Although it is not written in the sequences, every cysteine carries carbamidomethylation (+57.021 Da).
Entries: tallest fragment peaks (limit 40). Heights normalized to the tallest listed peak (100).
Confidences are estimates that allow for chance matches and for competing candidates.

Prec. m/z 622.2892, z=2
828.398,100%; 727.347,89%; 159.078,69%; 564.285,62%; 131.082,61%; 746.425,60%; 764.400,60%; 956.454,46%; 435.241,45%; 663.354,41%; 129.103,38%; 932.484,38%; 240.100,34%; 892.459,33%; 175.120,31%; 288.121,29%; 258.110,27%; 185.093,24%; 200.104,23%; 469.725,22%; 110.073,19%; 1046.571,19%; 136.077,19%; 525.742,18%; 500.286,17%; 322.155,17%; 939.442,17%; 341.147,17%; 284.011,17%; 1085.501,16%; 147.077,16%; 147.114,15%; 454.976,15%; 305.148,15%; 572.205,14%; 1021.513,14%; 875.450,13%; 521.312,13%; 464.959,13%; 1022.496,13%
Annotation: 131.082 (a2) | 136.077 (immonium Y) | 159.078 (b2) | 175.120 (y1) | 240.100 (internal EQ-18) | 258.110 (internal EQ) | 288.121 (b3) | 322.155 (y2) | 435.241 (y3) | 469.725 (y7-18^2+) | 500.286 (y4-64) | 564.285 (y4) | 663.354 (y5-64) | 727.347 (y5) | 764.400 (y6-64) | 828.398 (y6) | 892.459 (y7-64) | 956.454 (y7) | 1085.501 (y8)
First choice: SAEQTYELM(ox)R
Probability: 99%
Modified residues: oxidation on M9
Precursor error: +7.1 ppm
Intensity explained: 66%
Bond coverage: 8 of 9
Source protein: Nuclear pore complex protein Nup85 (NUP85, Q9BW27)
Position in protein: 593-602
Protein's organism: Homo sapiens
Observed mass: 1242.564 Da
Residues the ladder does not order: S1-A2

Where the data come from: Origin (species): Homo sapiens. How were the ions fragmented? By HCD.